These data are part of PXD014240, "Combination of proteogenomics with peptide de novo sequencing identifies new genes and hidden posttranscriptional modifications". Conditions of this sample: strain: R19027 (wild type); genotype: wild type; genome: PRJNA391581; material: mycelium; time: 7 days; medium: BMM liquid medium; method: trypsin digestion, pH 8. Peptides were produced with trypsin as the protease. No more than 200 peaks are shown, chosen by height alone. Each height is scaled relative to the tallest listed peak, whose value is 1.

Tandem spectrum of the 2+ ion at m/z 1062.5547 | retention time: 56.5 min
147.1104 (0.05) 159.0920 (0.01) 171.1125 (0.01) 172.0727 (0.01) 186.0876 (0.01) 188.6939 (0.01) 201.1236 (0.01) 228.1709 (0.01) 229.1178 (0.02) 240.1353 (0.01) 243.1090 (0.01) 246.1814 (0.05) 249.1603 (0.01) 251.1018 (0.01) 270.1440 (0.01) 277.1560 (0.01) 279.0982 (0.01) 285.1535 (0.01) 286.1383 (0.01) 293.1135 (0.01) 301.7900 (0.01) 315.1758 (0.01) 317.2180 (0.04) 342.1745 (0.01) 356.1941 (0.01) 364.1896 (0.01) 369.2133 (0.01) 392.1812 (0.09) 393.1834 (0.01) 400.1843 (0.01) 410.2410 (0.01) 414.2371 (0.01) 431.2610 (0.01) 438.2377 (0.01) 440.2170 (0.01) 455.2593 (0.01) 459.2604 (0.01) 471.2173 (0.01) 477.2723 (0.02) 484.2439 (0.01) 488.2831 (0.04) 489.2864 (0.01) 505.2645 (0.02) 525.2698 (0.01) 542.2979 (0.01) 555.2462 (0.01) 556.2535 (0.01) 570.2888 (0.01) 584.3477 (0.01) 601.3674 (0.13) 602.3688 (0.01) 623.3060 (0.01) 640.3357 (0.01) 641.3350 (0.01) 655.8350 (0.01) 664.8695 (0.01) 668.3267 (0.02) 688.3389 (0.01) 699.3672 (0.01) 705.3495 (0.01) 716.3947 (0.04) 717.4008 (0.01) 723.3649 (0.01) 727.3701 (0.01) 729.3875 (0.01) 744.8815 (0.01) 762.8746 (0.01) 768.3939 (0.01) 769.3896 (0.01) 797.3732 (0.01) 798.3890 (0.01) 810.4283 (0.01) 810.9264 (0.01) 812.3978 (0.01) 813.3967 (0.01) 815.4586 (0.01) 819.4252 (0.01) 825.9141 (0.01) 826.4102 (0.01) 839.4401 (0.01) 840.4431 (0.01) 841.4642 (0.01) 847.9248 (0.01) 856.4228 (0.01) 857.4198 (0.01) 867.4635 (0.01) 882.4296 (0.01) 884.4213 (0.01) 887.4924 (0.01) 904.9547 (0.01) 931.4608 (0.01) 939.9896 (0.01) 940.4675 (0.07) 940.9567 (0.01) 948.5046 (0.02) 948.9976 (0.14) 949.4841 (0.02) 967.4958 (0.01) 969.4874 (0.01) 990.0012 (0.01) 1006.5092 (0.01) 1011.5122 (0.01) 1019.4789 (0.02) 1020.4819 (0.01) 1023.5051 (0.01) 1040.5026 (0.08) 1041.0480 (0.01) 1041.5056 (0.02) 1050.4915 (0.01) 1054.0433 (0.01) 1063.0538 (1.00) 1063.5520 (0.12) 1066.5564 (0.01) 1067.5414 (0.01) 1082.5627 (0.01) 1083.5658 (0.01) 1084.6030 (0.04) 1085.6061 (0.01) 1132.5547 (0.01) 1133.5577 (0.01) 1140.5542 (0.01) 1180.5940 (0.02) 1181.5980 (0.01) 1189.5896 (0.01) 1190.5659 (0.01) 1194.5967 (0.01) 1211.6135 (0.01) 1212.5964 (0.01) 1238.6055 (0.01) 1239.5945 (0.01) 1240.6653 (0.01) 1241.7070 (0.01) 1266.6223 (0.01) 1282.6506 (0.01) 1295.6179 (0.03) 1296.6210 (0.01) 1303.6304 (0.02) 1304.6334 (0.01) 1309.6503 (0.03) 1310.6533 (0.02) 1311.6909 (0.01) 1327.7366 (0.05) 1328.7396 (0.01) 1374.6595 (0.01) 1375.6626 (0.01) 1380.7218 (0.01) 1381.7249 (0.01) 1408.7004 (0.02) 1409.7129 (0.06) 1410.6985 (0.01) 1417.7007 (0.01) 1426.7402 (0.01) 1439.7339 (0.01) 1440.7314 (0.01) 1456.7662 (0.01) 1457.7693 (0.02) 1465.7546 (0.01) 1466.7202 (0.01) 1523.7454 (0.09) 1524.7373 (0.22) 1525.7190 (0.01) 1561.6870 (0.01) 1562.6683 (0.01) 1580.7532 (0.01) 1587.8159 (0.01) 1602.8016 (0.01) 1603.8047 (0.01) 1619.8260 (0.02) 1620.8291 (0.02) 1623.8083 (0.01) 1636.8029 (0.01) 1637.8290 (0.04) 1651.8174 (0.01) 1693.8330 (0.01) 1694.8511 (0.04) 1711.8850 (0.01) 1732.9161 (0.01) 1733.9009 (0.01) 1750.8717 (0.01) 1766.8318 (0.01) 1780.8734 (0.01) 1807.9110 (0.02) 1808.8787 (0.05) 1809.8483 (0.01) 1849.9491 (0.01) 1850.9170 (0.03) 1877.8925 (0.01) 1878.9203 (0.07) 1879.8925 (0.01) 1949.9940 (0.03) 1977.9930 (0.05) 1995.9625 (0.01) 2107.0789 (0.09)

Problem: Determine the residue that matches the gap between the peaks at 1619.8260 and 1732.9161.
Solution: Peak-to-peak difference 113.0901; matches leucine or isoleucine (L/I), residue mass 113.0841.

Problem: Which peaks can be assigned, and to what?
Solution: y1 at 147.1104, internal AV at 171.1125, internal GN at 172.0727, internal NA at 186.0876, a2 at 201.1236, y2-H2O at 228.1709, b2 at 229.1178, internal GNA at 243.1090, y2 at 246.1814, internal YL-CO at 249.1603, internal DY-CO at 251.1018, internal PTA at 270.1440, internal YL at 277.1560, internal DY at 279.0982, internal LGN at 285.1535, internal AVD at 286.1383, internal YE at 293.1135, y3 at 317.2180, internal GNAV at 342.1745, internal LGNA at 356.1941, a3 at 364.1896, internal PTAV at 369.2133, b3 at 392.1812, b3 M+1 at 393.1834, internal DLGN at 400.1843, y4-NH3 at 414.2371, y4 at 431.2610, internal YLY at 440.2170, a4 at 477.2723, y5 at 488.2831, y5 M+1 at 489.2864, b4 at 505.2645, internal DYLY at 555.2462, internal DYLY M+1 at 556.2535, y6-NH3 at 584.3477, y6 at 601.3674, y6 M+1 at 602.3688, a5 at 640.3357, a5 M+1 at 641.3350, b5 at 668.3267, y7-NH3 at 699.3672, y7 at 716.3947, y7 M+1 at 717.4008, b6 at 797.3732, y15^2 at 810.4283, y8 at 815.4586, b17-NH3^2 at 931.4608, y17-NH3^2 at 939.9896, y17^2 at 948.5046, b8 at 1040.5026, b8 M+1 at 1041.5056, precursor-NH3^2 at 1054.0433, y11 at 1084.6030, y11 M+1 at 1085.6061, b10 at 1238.6055, b11 at 1309.6503, b11 M+1 at 1310.6533, y13 at 1327.7366, y13 M+1 at 1328.7396, a12 at 1380.7218, a12 M+1 at 1381.7249, b12 at 1408.7004, y14-NH3 at 1439.7339, y14-NH3 M+1 at 1440.7314, y14 at 1456.7662, y14 M+1 at 1457.7693, b13 at 1523.7454, y15-NH3 at 1602.8016, y15-NH3 M+1 at 1603.8047, y15 at 1619.8260, y15 M+1 at 1620.8291, b14 at 1636.8029, b15 at 1693.8330, y16 at 1732.9161, b16 at 1807.9110, a17 at 1850.9170, b17 at 1878.9203, a18 at 1949.9940, b18 at 1977.9930

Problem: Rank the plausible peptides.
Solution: LDYLYESRPTAVDLGNAVK
Probability correct: 0.99

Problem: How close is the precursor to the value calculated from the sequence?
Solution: The error is +2.3 ppm, given a calculated m/z of 1062.5522.

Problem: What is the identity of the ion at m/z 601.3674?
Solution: m/z 601.3674 corresponds to y6, i.e. the last 6 residues (LGNAVK), charge 1+.